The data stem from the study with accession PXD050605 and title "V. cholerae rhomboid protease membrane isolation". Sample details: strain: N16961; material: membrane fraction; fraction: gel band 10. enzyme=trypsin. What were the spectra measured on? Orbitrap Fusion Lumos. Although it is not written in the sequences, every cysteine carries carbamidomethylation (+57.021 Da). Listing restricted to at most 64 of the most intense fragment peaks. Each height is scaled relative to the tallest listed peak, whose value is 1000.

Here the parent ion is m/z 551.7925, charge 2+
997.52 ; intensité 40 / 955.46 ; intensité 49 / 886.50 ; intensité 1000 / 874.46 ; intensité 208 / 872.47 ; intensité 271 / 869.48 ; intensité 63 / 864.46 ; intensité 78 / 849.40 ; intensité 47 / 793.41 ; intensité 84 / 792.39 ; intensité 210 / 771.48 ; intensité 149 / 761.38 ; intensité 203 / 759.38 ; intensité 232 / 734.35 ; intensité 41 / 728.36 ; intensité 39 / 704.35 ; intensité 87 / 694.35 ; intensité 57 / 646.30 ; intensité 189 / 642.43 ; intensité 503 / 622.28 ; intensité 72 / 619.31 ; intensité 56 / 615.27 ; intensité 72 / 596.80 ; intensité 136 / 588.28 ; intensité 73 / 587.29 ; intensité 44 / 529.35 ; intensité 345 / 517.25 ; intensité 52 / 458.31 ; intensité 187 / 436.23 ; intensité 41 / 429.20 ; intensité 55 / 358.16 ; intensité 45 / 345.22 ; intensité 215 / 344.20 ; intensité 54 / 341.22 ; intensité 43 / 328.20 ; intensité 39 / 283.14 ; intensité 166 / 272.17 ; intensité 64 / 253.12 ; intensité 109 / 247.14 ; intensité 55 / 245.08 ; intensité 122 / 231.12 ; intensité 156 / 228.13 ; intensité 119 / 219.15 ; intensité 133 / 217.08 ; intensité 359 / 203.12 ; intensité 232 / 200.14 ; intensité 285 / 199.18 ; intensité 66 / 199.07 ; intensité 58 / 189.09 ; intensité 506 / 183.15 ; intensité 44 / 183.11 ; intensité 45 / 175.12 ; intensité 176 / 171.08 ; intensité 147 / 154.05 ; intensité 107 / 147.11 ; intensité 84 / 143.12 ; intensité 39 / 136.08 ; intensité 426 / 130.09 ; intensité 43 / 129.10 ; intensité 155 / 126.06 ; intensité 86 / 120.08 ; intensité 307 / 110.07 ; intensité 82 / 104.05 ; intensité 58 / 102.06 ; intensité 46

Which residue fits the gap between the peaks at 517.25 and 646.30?
The gap equals 129.05 and corresponds to glutamate (E), which has a residue mass of 129.04.

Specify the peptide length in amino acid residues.
Number of residues: 9.

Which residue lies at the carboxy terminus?
R, arginine.

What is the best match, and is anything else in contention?
MVIIEMNPR
Reliability: 0.99
Could also be: none

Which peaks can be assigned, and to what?
y1 (175.12), y2 (272.17), y4 (517.25), y5 (646.30), y6 (759.38), y7 (872.47), b2 (231.12), b3 (344.20), a2 (203.12), immonium E (102.06), immonium M (104.05)

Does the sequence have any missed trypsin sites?
There are none.

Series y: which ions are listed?
y1, y2, y4, y5, y6 and y7.